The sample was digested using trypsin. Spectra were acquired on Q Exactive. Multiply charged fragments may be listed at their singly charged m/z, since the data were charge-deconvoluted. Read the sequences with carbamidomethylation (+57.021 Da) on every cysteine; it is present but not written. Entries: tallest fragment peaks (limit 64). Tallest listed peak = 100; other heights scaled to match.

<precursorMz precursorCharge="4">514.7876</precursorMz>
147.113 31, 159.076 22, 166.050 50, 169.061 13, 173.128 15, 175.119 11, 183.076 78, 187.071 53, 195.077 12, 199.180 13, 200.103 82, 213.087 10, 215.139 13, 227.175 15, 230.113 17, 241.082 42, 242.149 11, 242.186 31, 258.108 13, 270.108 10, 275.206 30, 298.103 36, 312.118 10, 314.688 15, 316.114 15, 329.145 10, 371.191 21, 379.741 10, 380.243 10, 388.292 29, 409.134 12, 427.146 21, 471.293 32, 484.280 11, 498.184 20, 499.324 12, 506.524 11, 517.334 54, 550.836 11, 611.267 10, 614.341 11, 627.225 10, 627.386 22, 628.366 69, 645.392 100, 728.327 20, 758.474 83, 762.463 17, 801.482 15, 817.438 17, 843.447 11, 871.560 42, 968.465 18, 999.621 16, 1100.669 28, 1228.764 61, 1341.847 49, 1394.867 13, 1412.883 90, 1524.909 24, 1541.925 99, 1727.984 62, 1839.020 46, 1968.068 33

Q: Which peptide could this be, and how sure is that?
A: AQEGEEALKTQLLQELKK
ID confidence: 0.99

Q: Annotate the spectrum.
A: 147.113 y1, 159.076 internal-EG-CO, 169.061 internal-EG-H2O, 183.076 b2-NH3, 187.071 internal-EG, 199.180 internal-LL-CO, 200.103 b2, 227.175 internal-LL, 230.113 internal-TQ, 242.149 internal-QL, 242.186 internal-LK, 258.108 internal-QE, 275.206 y2, 298.103 internal-EGE-H2O, 312.118 b3-NH3, 314.688 y5-NH3++, 316.114 internal-EGE, 329.145 b3, 371.191 internal-LQE, 379.741 y6++, 388.292 y3, 471.293 internal-LKTQ, 484.280 internal-LLQE, 498.184 b5-NH3, 499.324 y4-H2O, 517.334 y4, 550.836 y9++, 627.225 b6-NH3, 627.386 y5-H2O, 628.366 y5-NH3, 645.392 y5, 758.474 y6, 762.463 y13-H2O++, 871.560 y7, 999.621 y8, 1100.669 y9, 1228.764 y10, 1341.847 y11, 1394.867 y12-H2O, 1412.883 y12, 1524.909 y13-NH3, 1541.925 y13, 1727.984 y15, 1839.020 y16-H2O, 1968.068 y17-NH3

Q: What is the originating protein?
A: CLIC N-terminal domain-containing protein (NEMVEDRAFT_v1g242968, A7S5C0), residues 131 to 148.

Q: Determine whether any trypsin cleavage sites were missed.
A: 2 missed, following K9 and K17.